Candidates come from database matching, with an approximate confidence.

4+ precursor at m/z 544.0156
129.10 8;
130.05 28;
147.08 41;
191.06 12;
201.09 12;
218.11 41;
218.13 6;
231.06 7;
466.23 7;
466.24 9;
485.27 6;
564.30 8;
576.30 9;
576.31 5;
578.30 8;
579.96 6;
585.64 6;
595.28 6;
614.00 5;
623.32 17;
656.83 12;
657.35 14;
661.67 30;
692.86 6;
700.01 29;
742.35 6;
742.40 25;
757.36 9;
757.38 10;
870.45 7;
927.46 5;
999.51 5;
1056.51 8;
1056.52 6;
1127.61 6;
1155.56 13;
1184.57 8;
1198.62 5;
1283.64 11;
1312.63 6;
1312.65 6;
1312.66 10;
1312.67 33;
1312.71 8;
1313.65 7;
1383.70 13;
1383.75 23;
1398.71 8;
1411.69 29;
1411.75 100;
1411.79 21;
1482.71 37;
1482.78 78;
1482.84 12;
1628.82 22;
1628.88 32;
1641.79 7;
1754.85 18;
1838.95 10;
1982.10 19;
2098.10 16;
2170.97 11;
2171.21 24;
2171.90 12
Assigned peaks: 191.06 y2; 466.24 b4; 595.28 b5; 578.30 b9^2; 1398.71 b11; 757.38 b12^2; 1641.79 b13; 1754.85 b14; 585.64 b14^3; 623.32 b15^3; 661.67 b16^3; 700.01 b17^3
Call: RPPDEQRLYKDDQLLDDG
Reliability: secure
Mods: none; Chemical formula: C92H145N27O34; Intensity explained: 16%; Backbone bonds with an ion: 10 of 17; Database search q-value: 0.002; Taxon: Homo sapiens; Measured neutral mass: 2172.033 Da; Residues the ladder does not order: R1-D4, Q6-Y9, K10-D11

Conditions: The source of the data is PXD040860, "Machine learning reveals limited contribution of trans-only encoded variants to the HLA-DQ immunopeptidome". The analysed material came from Homo sapiens. Sample conditions: run type: fraction series; strain: IHW09004; material: HLA-homozygous B lymphoblastoid cells; medium: RPMI with 15% fetal bovine serum and sodium pyruvate; extract: HLA-DQ-bound peptides (SPVL3 antibody affinity eluate); fraction: RP-HPLC fraction 19. Was there a digestion step? No, the peptides were measured without protease treatment. Spectra were acquired on TripleTOF 5600.